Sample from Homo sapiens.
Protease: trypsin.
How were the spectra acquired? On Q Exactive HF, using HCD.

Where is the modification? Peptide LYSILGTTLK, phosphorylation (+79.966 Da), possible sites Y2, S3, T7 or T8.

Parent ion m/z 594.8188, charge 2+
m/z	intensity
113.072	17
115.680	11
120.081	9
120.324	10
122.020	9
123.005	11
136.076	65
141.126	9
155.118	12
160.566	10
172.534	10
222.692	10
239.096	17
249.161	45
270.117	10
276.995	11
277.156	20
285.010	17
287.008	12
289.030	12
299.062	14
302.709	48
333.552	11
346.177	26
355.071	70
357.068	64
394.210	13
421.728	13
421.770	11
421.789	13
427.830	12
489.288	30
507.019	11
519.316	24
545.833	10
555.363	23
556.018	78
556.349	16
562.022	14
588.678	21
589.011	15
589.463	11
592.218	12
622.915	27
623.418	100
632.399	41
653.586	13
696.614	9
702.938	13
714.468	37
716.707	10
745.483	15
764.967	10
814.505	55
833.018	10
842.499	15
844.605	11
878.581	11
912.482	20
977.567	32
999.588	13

Take b2 at 277.156 and y8 at 912.482: this evidence fits S3 and not Y2. It is S3, and not T7, that fits y5 at 519.316, y6 at 632.399 and y7 at 745.483. A fit to y5 at 519.316, y6 at 632.399 and y7 at 745.483 is obtained with S3 and not with T8. It sits on S3: LYS(ph)ILGTTLK.

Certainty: very strong, 99%
Peaks accounted for:
imm(Y): 136.076
a2: 249.161
b2: 277.156
b3-98: 346.177
y9-98^2+: 489.288
y5: 519.316
prec-98^2+: 545.833
y6: 632.399
y7: 745.483
y8-98: 814.505
y8: 912.482
y9-98: 977.567